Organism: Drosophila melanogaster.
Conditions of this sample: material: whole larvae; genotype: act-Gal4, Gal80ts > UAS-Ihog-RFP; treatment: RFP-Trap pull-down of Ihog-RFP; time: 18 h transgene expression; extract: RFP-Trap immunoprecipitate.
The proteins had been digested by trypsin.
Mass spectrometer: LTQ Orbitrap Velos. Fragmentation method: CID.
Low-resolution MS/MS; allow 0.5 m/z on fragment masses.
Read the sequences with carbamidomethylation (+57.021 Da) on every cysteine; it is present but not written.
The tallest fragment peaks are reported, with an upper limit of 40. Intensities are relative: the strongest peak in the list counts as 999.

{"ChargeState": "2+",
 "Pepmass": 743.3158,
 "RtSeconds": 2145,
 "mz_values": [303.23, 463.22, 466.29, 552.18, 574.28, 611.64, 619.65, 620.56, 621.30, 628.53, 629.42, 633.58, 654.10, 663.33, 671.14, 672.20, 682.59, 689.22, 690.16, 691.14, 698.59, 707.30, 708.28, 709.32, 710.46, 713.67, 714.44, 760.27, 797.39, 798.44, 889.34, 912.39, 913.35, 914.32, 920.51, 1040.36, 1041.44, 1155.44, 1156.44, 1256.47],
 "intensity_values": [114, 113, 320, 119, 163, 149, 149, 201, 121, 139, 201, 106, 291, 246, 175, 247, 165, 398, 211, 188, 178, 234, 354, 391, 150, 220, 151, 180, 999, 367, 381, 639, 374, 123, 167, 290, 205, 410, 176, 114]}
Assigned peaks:
303.23: y2
466.29: y3
629.42: y4
797.39: y6
912.39: y7
1040.36: y8
1155.44: y9
1256.47: y10
574.28: b5
689.22: b6
760.27: b7
708.28: y5-H2O
709.32: y5-NH3
671.14: b6-H2O
672.20: b6-NH3
690.16: b6 M+1
710.46: y5-NH3 M+1
798.44: y6 M+1
913.35: y7 M+1
1041.44: y8 M+1
1156.44: y9 M+1
Candidate: NDTDQDAPYYQR (99%)
Modified residues: none
Matched intensity: 65%
Bond coverage: 9 of 11
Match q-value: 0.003
Source protein: Interference hedgehog (ihog, Q9VM64)
Protein positions: 791-802
Protein's organism: Drosophila melanogaster